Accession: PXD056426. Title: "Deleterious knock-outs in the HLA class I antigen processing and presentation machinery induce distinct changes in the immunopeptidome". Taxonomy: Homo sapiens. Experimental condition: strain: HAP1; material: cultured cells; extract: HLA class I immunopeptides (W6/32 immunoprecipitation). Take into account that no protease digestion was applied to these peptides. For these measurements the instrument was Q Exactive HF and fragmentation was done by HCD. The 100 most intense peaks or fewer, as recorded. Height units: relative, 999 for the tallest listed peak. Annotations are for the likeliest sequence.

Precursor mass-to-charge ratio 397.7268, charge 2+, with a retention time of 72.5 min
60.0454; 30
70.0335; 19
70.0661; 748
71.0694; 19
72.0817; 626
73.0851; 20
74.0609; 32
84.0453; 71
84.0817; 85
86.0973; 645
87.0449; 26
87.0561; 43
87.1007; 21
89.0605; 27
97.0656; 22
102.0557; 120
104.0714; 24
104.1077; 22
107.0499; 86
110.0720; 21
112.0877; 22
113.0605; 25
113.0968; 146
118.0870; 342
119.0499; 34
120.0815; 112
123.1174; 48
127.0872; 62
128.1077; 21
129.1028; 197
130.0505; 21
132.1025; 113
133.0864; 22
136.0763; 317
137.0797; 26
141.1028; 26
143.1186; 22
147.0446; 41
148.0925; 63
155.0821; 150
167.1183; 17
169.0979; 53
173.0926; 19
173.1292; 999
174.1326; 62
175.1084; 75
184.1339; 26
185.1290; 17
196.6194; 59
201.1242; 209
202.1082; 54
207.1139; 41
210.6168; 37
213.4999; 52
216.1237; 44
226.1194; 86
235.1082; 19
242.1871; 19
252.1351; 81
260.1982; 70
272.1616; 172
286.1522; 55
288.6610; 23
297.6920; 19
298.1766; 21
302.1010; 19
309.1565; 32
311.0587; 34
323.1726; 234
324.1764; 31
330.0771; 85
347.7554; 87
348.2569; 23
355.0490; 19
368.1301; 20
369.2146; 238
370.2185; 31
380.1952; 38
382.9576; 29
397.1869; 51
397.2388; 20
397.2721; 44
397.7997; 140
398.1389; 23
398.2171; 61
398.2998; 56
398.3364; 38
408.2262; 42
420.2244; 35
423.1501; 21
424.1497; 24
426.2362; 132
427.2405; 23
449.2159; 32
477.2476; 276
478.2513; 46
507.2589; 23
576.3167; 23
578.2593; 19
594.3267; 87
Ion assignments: y1 at 118.0870, y2 at 175.1084, y3 at 272.1616, y4 at 369.2146, y7 at 594.3267, b2 at 201.1242, b5 at 426.2362, b5-H2O at 408.2262, a1 at 74.0609, a2 at 173.1292, int. GP-CO at 127.0872, int. PA-CO at 141.1028, int. GP at 155.0821, int. PA at 169.0979, int. GPA at 226.1194, int. PPG at 252.1351, int. GPAP at 323.1726, int. PAPPG at 420.2244, immonium P at 70.0661, immonium V at 72.0817, immonium P M+1 at 71.0694, immonium V M+1 at 73.0851, a2 M+1 at 174.1326, int. GPAP M+1 at 324.1764, y4 M+1 at 370.2185, b5 M+1 at 427.2405
Matches:
1. TVGPAPPGV	low
2. SLPAGPPGV	low
Observed mass: 793.439 Da